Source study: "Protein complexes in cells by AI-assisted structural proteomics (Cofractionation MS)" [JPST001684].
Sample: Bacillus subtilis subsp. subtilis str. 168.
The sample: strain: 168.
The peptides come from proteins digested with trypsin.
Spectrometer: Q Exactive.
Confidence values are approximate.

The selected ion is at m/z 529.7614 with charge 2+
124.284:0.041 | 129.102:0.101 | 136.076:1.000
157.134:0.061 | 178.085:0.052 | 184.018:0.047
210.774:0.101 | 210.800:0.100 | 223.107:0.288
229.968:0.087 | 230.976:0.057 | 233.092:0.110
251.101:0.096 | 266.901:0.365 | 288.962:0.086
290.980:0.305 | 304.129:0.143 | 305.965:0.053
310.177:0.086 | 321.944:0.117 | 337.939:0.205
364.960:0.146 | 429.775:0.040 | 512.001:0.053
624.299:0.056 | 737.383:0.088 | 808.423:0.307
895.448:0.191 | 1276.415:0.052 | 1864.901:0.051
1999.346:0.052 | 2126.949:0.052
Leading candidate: YSALNAEYK
P(correct): 0.99
PTMs: none; Elemental formula: C48H71N11O16; Calculated monoisotopic mass: 1057.5080 Da; Matched intensity: 54%; Bonds covered: 5 of 8; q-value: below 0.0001; Species: Bacillus subtilis; Precursor neutral mass: 1057.508 Da; Order not shown by the fragments: N5-E7, Y8-K9
Peak assignments: 129.102 is y1-H2O, 136.076 is imm(Y), 223.107 is a2, 233.092 is b2-H2O, 251.101 is b2, 304.129 is b3-H2O, 310.177 is y2, 624.299 is y5, 737.383 is y6, 808.423 is y7, 895.448 is y8